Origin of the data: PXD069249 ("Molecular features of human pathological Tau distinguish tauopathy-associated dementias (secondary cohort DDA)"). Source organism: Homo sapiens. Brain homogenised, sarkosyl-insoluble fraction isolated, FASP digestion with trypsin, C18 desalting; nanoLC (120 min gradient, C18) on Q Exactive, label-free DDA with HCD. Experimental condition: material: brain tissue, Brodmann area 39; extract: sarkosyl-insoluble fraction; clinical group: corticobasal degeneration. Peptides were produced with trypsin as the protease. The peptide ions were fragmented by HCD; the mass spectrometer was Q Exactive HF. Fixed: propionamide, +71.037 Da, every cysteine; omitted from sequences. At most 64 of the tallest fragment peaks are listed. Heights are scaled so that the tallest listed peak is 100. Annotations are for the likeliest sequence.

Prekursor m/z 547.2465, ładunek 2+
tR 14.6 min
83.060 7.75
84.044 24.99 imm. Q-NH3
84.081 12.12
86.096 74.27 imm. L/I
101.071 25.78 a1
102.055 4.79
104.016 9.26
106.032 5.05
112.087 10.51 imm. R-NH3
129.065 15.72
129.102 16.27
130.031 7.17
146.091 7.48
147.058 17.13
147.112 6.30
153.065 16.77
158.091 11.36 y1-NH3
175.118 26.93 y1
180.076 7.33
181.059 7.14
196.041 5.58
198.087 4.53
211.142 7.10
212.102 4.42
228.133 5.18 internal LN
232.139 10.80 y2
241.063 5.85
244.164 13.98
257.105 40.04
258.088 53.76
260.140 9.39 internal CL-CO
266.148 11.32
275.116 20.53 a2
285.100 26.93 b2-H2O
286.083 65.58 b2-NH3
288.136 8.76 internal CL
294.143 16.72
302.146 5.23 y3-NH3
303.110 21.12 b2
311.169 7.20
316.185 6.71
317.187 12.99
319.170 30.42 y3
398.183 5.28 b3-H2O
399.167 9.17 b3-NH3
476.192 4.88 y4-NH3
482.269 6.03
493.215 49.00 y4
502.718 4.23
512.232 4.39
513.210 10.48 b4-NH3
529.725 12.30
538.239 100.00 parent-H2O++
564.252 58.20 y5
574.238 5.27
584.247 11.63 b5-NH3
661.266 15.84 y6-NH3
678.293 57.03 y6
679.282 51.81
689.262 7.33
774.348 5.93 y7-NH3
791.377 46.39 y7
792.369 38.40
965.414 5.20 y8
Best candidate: QCLNACSGR
P(correct): 0.99
Alternative assignments: n/a
Modified residues: only the fixed ones
Formula: C41H72N16O15S2
Theoretical neutral mass: 1092.4804 Da
Cleavages seen: 8 of 8
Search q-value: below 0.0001